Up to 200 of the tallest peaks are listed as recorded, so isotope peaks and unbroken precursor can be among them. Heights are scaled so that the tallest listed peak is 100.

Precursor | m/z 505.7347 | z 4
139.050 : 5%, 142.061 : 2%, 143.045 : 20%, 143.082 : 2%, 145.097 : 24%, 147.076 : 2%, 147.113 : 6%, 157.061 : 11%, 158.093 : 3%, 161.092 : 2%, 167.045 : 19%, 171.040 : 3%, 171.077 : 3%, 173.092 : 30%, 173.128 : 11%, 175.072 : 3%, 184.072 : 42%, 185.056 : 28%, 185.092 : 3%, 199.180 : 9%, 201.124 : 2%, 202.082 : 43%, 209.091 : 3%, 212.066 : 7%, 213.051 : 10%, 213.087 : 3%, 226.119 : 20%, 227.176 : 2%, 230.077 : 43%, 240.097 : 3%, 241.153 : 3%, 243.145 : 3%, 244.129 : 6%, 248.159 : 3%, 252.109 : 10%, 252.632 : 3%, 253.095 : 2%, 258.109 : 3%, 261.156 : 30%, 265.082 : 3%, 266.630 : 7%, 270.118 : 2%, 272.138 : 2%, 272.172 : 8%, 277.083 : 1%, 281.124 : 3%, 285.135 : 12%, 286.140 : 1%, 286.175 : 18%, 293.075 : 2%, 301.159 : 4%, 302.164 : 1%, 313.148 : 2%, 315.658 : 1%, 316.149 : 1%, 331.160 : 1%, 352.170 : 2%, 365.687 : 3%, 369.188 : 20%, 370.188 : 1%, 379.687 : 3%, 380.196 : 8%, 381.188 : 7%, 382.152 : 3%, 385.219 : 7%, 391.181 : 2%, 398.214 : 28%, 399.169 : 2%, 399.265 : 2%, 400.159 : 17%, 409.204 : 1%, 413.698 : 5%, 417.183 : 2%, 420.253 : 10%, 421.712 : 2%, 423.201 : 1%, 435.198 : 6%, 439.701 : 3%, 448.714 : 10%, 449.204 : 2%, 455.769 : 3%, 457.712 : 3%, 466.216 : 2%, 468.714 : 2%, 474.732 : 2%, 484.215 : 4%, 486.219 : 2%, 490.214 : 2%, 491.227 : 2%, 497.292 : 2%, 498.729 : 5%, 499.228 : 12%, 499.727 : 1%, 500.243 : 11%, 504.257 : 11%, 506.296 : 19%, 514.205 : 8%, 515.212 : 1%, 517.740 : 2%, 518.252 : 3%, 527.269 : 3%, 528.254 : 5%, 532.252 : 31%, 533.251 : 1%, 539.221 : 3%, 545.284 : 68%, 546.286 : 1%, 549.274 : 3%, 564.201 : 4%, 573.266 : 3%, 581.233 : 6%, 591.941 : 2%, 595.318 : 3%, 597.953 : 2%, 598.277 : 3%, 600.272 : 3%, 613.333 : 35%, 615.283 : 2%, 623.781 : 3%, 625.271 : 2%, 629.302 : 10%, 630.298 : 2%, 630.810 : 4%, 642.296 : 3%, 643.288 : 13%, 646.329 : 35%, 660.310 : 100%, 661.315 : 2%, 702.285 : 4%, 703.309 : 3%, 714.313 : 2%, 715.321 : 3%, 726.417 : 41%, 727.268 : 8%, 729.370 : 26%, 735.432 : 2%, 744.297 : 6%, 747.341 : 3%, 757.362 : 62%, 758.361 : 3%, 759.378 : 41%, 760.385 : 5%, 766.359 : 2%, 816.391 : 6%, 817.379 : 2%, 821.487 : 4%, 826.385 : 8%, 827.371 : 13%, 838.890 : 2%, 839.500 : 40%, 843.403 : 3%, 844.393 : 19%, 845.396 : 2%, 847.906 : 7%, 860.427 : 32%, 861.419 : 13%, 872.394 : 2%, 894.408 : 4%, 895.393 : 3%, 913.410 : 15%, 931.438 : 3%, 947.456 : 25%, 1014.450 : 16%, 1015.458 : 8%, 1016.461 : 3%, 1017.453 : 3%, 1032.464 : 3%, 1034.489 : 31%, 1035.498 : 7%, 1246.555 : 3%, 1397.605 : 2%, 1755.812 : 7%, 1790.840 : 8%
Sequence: NDPDRYPQSSTVDFHNK
Estimated probability: 0.99
Next best: none close
Modified residues: none; Calculated monoisotopic mass: 2018.9082 Da; Matched intensity: 46%; Cleavages seen: 10 of 16; Protein match: Beta-mannosidase B (SMACR_01576, A0A8S8ZWR7); Residues: 545-561; Species: Sordaria macrospora; Precursor neutral mass: 2018.910 Da
Interpreted peaks:
- 147.11: y(1)
- 202.08: a(2)
- 212.07: b(2)-H2O
- 213.05: b(2)-NH3
- 230.08: b(2)
- 243.15: y(2)-H2O
- 244.13: y(2)-NH3
- 261.16: y(2)
- 313.15: int. PQS
- 316.15: int. TVD
- 369.19: int. PDR
- 370.19: int. PDR isotope
- 380.20: y(6) 2+
- 381.19: y(3)-NH3
- 398.21: y(3)
- 400.16: int. DFH
- 421.71: y(7)-H2O 2+
- 435.20: int. DRY
- 484.22: int. DPDR
- 499.23: int. VDFH
- 514.21: int. DFHN
- 515.21: int. DFHN isotope
- 527.27: y(4)-H2O
- 528.25: y(4)-NH3
- 532.25: int. PDRY
- 533.25: int. PDRY isotope
- 545.28: y(4)
- 546.29: y(4) isotope
- 573.27: y(10)-NH3 2+
- 581.23: b(5)-NH3
- 625.27: b(16) 3+
- 629.30: int. PDRYP
- 642.30: y(5)-H2O
- 643.29: y(5)-NH3
- 660.31: y(5)
- 661.32: y(5) isotope
- 744.30: b(6)-NH3
- 757.36: int. PDRYPQ
- 758.36: int. PDRYPQ isotope
- 759.38: y(6)
- 760.39: y(6) isotope
- 838.89: y(14)-NH3 2+
- 843.40: y(7)-NH3
- 860.43: y(7)
- 947.46: y(8)
- 1034.49: y(9)
- 1035.50: y(9) isotope
- 1790.84: y(15)
Apparently also in the isolation window: TALLLDHTK [z=2] - b(2) 173.09, y(2) 248.16, b(3) 286.18, y(3) 385.22, y(4) 500.24, y(5) 613.33, y(6) 726.42, y(7) 839.50

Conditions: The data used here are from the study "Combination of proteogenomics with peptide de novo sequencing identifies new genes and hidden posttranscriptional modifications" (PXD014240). Taxonomy: Sordaria macrospora. Sample conditions: strain: R19027 (wild type); genotype: wild type; genome: PRJNA391581; material: mycelium; time: 7 days; medium: BMM liquid medium; method: trypsin digestion, pH 8. The proteins were cleaved with trypsin.